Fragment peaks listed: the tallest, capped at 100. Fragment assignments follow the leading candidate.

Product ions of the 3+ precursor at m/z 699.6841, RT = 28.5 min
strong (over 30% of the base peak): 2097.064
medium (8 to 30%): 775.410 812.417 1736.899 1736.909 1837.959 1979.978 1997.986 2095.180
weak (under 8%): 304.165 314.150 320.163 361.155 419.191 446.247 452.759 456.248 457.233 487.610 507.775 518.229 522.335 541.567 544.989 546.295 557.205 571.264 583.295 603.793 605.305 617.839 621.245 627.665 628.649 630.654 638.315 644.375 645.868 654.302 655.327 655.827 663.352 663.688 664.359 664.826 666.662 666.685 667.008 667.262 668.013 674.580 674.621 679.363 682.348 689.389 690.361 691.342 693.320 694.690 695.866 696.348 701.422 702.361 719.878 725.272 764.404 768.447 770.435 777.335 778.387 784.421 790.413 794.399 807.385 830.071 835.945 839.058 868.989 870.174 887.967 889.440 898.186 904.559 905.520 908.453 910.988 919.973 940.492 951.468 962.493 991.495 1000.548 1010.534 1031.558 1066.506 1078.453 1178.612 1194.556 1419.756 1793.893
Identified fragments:
| m/z | ion |
|---|---|
| 304.165 | y2 +ER |
| 419.191 | y3 +D |
| 605.305 | y5 +SV |
| 775.410 | y7 +GL |
| 1031.558 | y9 +QK |
| 655.327 | y11 2+ +YD |
| 812.417 | y14 2+ +ADK |
| 1736.899 | y15 +L |
| 1837.959 | y16 +T |
| 1997.986 | y17 +C(cam) |
| 666.662 | y17 3+ |
| 361.155 | b3 +VC(cam)T |
| 951.468 | b8 |
| 1066.506 | b9 +D |
| 1194.556 | b10 +Q |
| 790.413 | b14 2+ |
| 1793.893 | b16 +VD |
| 507.775 | y9-NH3 2+ |
| 1419.756 | y12-H2O |
| 1979.978 | y17-H2O |
| 655.827 | y11 2+ iso1 |
Call: VC(cam)TLADKYDQKGLSVDER, 99%
Mods: carbamidomethylation on C2; Precursor error: +4.6 ppm; Share of listed intensity explained: 34%; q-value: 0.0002; Neutral mass: 2096.030 Da; Residues the ladder does not order: A5-K7, G12-L13, E17-R18

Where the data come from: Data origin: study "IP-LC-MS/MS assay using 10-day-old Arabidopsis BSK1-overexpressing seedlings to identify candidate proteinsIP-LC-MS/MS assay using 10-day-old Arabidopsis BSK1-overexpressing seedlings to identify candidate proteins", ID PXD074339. Source species: Arabidopsis thaliana. The protease here was trypsin. These are CID spectra acquired on timsTOF Pro.